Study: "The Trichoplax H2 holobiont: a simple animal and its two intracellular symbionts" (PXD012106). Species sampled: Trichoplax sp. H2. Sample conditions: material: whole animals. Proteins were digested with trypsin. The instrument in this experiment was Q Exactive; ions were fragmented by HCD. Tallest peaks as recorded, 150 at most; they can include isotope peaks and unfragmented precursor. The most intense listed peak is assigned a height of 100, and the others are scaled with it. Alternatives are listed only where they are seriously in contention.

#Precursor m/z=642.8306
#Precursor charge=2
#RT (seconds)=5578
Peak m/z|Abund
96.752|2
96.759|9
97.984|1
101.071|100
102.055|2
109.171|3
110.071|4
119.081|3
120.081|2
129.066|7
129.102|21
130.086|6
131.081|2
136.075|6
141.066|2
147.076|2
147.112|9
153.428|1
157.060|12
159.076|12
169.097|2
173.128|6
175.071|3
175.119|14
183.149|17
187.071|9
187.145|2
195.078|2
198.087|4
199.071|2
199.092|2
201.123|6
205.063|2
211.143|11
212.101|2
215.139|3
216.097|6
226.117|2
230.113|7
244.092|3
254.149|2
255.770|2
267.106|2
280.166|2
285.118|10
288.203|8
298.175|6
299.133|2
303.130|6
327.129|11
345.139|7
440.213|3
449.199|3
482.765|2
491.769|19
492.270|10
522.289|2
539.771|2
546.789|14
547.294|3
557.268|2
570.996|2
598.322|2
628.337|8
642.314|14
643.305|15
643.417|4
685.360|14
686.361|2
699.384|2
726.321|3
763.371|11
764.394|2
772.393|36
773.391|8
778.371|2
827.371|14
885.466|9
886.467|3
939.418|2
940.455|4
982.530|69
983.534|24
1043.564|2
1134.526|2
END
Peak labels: 175.119 (y1) | 288.203 (y2) | 628.337 (y5) | 685.360 (y6) | 772.393 (y7) | 982.530 (y9) | 491.769 (y9++) | 175.071 (b2) | 303.130 (b3) | 482.765 (y9-H2O++) | 546.789 (y10-H2O++) | 157.060 (b2-H2O) | 285.118 (b3-H2O) | 147.076 (a2) | 280.166 (int(PLS-H2O)) | 298.175 (int(PLS)) | 101.071 (imm Q) | 102.055 (imm E) | 492.270 (y9++ isotope) | 547.294 (y10-H2O++ isotope) | 686.361 (y6 isotope) | 773.391 (y7 isotope) | 983.534 (y9 isotope)
Ranking:
- SSQPLSGPNELR	secure
Mods: none
Molecular formula: C53H89N17O20
Calculated monoisotopic mass: 1283.6470 Da
Precursor error: -0.3 ppm
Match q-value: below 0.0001
Source protein: Myotubularin phosphatase domain-containing protein (TRIADDRAFT_28926, B3S431)
Protein positions: 203-214
Residues the ladder does not order: P4-L5, P8-E10